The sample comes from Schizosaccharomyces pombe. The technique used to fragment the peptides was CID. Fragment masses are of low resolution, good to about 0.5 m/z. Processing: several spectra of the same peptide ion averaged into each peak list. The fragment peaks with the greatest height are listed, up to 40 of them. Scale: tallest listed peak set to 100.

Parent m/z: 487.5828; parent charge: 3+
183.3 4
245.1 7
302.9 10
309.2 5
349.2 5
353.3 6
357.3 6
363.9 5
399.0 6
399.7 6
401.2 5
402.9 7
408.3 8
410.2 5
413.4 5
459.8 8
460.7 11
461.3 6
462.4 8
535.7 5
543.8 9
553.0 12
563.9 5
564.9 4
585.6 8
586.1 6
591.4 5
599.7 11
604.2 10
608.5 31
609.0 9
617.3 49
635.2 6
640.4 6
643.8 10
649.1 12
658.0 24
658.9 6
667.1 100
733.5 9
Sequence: KVEENGAEDRSVK
Match probability: 99%
Mods: none; Theoretical neutral mass: 1459.7267 Da; Share of listed intensity explained: 63%; Bonds covered: 7 of 12; Protein: Heat shock protein 90 homolog (swo1, P41887); Position in protein: 624-636; Order taken from the database: E4-G6, D9-S11, V12-K13
Peak labels:
302.9,y5++
357.3,b3
402.9,y7++
543.8,y10-H2O++
553.0,y10++
599.7,b11-H2O++ or b11-NH3++
604.2,y5
608.5,b11++
617.3,y11++
649.1,b12-H2O++
658.0,b12++ or y12-H2O++
667.1,y12++
733.5,y6